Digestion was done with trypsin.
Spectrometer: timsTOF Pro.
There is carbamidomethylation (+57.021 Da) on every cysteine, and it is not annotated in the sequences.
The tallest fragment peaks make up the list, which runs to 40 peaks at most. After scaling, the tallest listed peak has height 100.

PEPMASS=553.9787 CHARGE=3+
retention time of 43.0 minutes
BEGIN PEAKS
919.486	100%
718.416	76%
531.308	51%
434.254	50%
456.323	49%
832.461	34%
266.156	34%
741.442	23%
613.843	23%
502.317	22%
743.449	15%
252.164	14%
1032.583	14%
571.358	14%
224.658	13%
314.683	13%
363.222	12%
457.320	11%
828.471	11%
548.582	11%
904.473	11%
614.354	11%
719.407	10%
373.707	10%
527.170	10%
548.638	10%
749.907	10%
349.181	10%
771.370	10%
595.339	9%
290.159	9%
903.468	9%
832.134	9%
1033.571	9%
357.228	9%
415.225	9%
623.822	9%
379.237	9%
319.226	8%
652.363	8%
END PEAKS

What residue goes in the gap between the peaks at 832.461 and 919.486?
Here the gap is 87.025, a match for serine (S) with its residue mass of 87.032.

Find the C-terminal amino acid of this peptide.
The residue is lysine (K).

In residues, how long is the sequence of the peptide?
Peptide length = 15 residues.

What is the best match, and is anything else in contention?
KHPAPPISNFDPLVK
Match confidence: 99%
Alternatives: none found

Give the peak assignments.
266.156 [b2]; 314.683 [b6++]; 379.237 [int. APPI]; 434.254 [b4]; 456.323 [y4]; 531.308 [b5]; 613.843 [y11++]; 718.416 [y6]; 741.442 [b7]; 828.471 [b8]; 832.461 [y7]; 919.486 [y8]; 1032.583 [y9]

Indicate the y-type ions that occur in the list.
y4, y6, y7, y8, y9 and y11.

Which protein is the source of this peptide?
Protein DIS3 homolog (EDS130_LOCUS1070, A0A813N752, Adineta ricciae), residues 687 to 701 (shared; other genes: 7).

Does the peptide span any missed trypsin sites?
1; cleavage was missed after K1.

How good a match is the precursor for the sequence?
Referenced to the computed m/z of 553.9788, the error is -0.1 ppm.